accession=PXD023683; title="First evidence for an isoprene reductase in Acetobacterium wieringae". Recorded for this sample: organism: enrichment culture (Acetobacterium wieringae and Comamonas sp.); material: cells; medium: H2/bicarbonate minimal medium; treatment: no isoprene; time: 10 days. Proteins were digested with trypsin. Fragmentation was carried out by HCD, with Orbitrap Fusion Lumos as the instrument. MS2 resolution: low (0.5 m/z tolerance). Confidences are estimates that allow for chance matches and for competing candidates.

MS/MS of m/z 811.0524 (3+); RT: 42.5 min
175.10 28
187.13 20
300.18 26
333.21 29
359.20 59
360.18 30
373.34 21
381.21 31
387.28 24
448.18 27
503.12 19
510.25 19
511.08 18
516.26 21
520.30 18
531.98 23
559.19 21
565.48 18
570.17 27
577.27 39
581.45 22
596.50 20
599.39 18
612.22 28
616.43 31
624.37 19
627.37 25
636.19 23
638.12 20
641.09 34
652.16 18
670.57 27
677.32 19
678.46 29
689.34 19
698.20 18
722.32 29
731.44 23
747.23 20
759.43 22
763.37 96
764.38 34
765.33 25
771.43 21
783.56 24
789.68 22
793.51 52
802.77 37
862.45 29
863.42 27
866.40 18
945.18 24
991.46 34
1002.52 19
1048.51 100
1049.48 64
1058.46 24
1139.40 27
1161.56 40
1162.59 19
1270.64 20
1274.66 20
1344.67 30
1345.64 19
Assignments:
y_1: 175.10
y_3: 333.21
a_4: 359.20
b_4: 387.28
y_4: 448.18
b_5: 516.26
y_5: 577.27
y_10++: 581.45
y_11++: 638.12
y_12-H2O++: 678.46
b_7: 759.43
y_6: 763.37
y_6 isotope: 764.38
y_7: 862.45
y_8: 991.46
y_9: 1048.51
y_9 isotope: 1049.48
b_10: 1058.46
y_10: 1161.56
y_10 isotope: 1162.59
b_12: 1270.64
y_11: 1274.66
Proposed peptide: AAMLEENPDSVLIGEVWEDASR
Reliability: confident
Modifications: none
Molecular formula: C104H163N27O38S
Error: -0.8 ppm
Share of listed intensity explained: 44%
Bond coverage: 14 of 21
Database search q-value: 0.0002
Measured neutral mass: 2430.135 Da